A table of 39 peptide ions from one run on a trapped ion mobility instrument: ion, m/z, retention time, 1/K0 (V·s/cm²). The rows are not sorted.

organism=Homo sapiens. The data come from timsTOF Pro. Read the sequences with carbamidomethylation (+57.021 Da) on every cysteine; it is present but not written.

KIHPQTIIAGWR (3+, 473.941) RT 41.4 min; 1/K0 = 0.788
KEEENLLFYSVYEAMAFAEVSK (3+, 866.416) RT 106.0 min; 1/K0 = 0.964
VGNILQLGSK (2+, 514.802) RT 48.6 min; 1/K0 = 0.863
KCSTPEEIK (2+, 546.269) RT 11.1 min; 1/K0 = 0.862
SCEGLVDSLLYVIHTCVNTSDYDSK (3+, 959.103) RT 100.0 min; 1/K0 = 1.030
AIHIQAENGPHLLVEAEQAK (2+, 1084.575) RT 51.5 min; 1/K0 = 1.243
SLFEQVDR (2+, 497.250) RT 42.7 min; 1/K0 = 0.827
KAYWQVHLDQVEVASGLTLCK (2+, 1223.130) RT 71.0 min; 1/K0 = 1.321
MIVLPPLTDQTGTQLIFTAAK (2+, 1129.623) RT 98.0 min; 1/K0 = 1.299
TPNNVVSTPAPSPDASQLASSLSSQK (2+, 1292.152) RT 62.3 min; 1/K0 = 1.331
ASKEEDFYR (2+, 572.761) RT 20.4 min; 1/K0 = 0.885
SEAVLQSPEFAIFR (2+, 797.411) RT 80.3 min; 1/K0 = 1.049
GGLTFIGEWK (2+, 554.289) RT 69.4 min; 1/K0 = 0.890
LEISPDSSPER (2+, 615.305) RT 36.2 min; 1/K0 = 0.910
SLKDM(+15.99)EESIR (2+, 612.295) RT 24.8 min; 1/K0 = 0.922
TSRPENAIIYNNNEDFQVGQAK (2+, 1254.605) RT 48.9 min; 1/K0 = 1.294
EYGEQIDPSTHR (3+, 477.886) RT 27.2 min; 1/K0 = 0.780
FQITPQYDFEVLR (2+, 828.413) RT 80.6 min; 1/K0 = 1.099
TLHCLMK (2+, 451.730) RT 19.1 min; 1/K0 = 0.810
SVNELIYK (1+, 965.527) RT 39.3 min; 1/K0 = 1.224
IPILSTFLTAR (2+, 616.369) RT 88.0 min; 1/K0 = 0.945
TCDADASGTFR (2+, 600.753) RT 24.4 min; 1/K0 = 0.901
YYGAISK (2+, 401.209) RT 24.1 min; 1/K0 = 0.796
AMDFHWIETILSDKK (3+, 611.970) RT 86.9 min; 1/K0 = 0.860
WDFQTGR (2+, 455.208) RT 39.8 min; 1/K0 = 0.790
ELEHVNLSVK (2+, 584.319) RT 37.1 min; 1/K0 = 0.941
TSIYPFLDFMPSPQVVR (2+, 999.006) RT 101.7 min; 1/K0 = 1.179
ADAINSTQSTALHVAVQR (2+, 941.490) RT 43.7 min; 1/K0 = 1.238
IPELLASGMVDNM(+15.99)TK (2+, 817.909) RT 63.8 min; 1/K0 = 1.083
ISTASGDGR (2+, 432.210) RT 0.4 min; 1/K0 = 0.782
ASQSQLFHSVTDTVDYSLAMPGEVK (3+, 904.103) RT 80.9 min; 1/K0 = 1.128
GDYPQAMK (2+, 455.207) RT 22.9 min; 1/K0 = 0.783
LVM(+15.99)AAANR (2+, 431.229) RT 14.2 min; 1/K0 = 0.784
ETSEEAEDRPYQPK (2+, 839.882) RT 21.7 min; 1/K0 = 1.074
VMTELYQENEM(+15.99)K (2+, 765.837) RT 38.3 min; 1/K0 = 1.024
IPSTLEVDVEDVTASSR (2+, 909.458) RT 68.6 min; 1/K0 = 1.206
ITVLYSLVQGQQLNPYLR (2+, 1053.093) RT 89.2 min; 1/K0 = 1.227
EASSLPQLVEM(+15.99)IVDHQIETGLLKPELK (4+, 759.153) RT 105.1 min; 1/K0 = 1.014
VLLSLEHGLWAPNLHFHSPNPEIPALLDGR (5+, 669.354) RT 89.6 min; 1/K0 = 0.953